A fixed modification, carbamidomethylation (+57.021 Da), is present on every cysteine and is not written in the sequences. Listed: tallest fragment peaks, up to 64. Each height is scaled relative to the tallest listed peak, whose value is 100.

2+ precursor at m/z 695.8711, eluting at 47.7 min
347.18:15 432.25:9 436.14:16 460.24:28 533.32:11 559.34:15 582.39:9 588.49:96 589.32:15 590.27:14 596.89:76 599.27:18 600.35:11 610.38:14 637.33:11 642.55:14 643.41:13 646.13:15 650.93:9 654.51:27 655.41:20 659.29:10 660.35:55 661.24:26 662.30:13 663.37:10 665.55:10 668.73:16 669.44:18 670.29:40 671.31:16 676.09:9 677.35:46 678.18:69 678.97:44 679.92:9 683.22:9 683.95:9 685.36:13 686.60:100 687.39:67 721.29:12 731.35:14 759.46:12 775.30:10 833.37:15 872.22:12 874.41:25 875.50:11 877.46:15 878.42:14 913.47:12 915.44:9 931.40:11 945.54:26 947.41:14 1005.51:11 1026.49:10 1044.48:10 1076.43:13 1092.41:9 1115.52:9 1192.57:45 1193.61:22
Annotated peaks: {"y3": 347.18, "y4": 460.24, "y5": 559.34, "y11 2+": 596.89, "y6": 660.35, "y6 iso1": 661.24, "precursor-H2O 2+": 686.60, "b7": 731.35, "y7": 759.46, "y8": 874.41, "y8 iso1": 875.50, "b9-H2O": 913.47, "b9": 931.40, "y9": 945.54, "b10-H2O": 1026.49, "b10": 1044.48, "b11": 1115.52, "y11": 1192.57, "y11 iso1": 1193.61}
Sequence: VVSCADVTVLATR
Match confidence: 0.99
Other contenders: none in contention
Modified residues: only the fixed ones
Elemental formula: C58H103N17O20S
Monoisotopic mass: 1389.7286 Da
Precursor error: -0.7 ppm
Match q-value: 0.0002
Measured neutral mass: 1389.728 Da

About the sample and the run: Protease for the digest: trypsin. Method used for fragmentation: CID. Expect fragment mass errors of up to 0.5 m/z.